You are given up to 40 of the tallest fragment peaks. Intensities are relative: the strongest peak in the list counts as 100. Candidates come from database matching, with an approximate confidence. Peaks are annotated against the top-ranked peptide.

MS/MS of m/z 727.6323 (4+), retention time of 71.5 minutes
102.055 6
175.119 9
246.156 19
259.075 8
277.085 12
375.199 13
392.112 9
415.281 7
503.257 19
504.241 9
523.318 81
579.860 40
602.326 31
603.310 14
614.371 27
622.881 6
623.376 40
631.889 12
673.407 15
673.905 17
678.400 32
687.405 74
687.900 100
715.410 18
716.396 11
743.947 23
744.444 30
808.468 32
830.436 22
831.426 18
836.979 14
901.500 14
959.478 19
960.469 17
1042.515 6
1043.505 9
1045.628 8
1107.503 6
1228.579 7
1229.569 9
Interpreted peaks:
ion	m/z
y1	175.119
y2	246.156
y3	375.199
y4	503.257
y5	602.326
y6	715.410
y7	830.436
y8	959.478
b3^2	415.281
b5	1045.628
b5^2	523.318
b6^2	579.860
b7^2	623.376
b8^2	687.405
b9^2	743.947
b10^2	808.468
b11^2	836.979
b12^2	901.500
y9-CH4SO	1042.515
y11-CH4SO	1228.579
b7-H2O^2	614.371
b8-H2O^2	678.400
EM[+15.9949]-H2O internal	259.075
EM[+15.9949] internal	277.085
M[+15.9949]ED internal	392.112
immonium E	102.055
b8^2 iso1	687.900
b9^2 iso1	744.444
Rank 1: [+229.1629]-K[+229.1629]LETDISQIQ[+0.9840]GEM[+15.9949]EDIVQEAR (prob. 70%); or [+229.1629]-K[+229.1629]LETDISQ[+0.9840]IQGEM[+15.9949]EDIVQEAR (prob. 25%)
Observed mass: 2906.500 Da

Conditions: Species sampled: Mus musculus. Conditions of this sample: strain: C57BL/6J; material: quadriceps muscle; extract: TiO2 phosphopeptide enrichment (acetyl-lysine flow-through); sex: male; mixed groups: young, aged, aged + Corylin, pooled reference. Digestion: trypsin. The mass spectrometer was Orbitrap Fusion Lumos.